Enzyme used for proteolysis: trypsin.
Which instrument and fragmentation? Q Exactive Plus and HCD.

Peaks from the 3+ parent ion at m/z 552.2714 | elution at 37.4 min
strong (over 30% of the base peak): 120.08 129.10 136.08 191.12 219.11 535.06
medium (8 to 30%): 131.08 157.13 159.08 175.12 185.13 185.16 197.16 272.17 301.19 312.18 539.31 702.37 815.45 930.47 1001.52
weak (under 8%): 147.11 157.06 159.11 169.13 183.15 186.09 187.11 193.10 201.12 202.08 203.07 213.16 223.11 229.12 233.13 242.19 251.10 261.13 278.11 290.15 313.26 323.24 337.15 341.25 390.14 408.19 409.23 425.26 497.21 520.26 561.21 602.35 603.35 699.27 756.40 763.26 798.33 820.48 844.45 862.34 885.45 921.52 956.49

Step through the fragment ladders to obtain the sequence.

Precursor record: m/z 552.2714 | charge 3+ | neutral mass 1653.792 Da.

y fragments, read from the C-terminus, starting with one water and one proton (19.018):
y1 175.12: +156.10 = R
y2 312.18: +137.06 = H
y3 425.26: +113.08 = L/I
y4 539.31: +114.05 = N
y5 702.37: +163.06 = Y
y6 815.45: +113.08 = L/I
y7 930.47: +115.02 = D
y8 1001.52: +71.05 = A
Beyond the last y ion, up to the whole peptide (MH+): 653.28 = a stretch that the mass alone does not identify

b series, N-terminal residue first, counted from a proton (1.007):
b2 219.11: +218.10 = a gap that fits A + F (order open)
b3 290.15: +71.04 = A

Joining the ladders at b 290.15 and y 1001.52: 364.14 = a stretch that the mass alone does not identify

Putting the steps together: [218.10 Da]A[364.14 Da]ADLYNLHR. This is not a full sequence. Read L as L or I.

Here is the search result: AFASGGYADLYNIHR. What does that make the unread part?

Gap 218.10 -> AF (218.106)
Gap 364.14 -> SGGY (364.138)
Its calculated mass is 1653.790 Da, and the precursor gives 1653.792.

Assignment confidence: secure
Fragment assignments: y1 +R = 175.12, y2 +H = 312.18, y3 +I = 425.26, y4 +N = 539.31, y5 +Y = 702.37, y6 +L = 815.45, y7 +D = 930.47, y8 +A = 1001.52, b2 +AF = 219.11, b3 +A = 290.15, a2 = 191.12, int. AS-CO = 131.08, int. AS = 159.08, int. DL-CO = 201.12, int. SGG = 202.08, int. DL = 229.12, int. YN = 278.11, imm(F) = 120.08, imm(Y) = 136.08